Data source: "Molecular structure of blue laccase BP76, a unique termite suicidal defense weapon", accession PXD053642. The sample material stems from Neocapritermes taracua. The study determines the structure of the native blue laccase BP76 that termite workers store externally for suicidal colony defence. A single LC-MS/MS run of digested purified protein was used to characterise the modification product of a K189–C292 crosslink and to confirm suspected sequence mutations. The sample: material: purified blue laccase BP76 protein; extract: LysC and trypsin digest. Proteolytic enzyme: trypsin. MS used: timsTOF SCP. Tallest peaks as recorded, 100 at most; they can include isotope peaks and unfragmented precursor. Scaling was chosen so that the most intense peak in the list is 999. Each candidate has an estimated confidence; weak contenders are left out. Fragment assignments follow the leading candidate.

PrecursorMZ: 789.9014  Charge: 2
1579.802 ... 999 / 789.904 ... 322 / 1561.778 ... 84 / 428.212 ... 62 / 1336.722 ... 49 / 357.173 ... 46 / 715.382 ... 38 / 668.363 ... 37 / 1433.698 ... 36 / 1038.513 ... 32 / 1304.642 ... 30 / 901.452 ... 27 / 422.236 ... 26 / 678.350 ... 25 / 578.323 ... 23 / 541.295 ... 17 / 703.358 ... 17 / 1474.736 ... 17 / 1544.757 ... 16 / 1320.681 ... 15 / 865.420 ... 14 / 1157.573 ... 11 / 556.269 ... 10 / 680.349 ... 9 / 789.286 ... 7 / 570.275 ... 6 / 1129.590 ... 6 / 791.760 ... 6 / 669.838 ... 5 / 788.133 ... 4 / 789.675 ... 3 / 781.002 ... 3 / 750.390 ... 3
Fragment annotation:
422.236	y_3 +FQK
578.323	y_5 +GV
715.382	y_6 +H
901.452	y_7 +W
1038.513	y_8 +H
668.363	y_11++ +LAI
357.173	b_3 +NEL
428.212	b_4 +A
541.295	b_5 +I
678.350	b_6 +H
1157.573	b_10
1304.642	b_11 +F
789.904	precursor++
Candidates, best first:
  NELAIHWHGVFQK (confident)
PTMs: none | Intensity explained: 35% | Backbone bonds with an ion: 9 of 12 | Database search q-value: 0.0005 | Order not shown by the fragments: N1-E2, G9-V10, Q12-K13